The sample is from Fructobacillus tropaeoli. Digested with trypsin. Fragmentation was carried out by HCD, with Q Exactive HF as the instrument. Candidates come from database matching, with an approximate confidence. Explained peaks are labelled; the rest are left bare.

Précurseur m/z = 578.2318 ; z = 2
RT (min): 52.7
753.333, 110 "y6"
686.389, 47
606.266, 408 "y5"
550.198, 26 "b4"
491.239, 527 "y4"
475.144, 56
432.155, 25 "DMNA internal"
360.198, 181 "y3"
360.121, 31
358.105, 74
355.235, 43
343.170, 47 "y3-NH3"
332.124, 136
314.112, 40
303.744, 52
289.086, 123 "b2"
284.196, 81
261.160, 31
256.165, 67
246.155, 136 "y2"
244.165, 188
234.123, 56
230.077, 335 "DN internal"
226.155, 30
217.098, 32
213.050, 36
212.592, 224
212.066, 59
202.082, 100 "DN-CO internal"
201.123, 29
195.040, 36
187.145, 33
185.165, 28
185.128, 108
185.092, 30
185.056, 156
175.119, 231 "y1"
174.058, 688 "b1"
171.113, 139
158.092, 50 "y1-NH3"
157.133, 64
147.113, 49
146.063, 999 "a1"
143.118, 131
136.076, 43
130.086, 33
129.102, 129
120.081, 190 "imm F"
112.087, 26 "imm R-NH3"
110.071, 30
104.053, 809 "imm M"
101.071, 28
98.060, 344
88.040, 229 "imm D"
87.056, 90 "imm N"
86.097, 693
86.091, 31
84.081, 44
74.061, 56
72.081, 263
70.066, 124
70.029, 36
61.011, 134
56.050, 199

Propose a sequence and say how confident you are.
#1 [+42.0106]-MDNFDMNAR	99%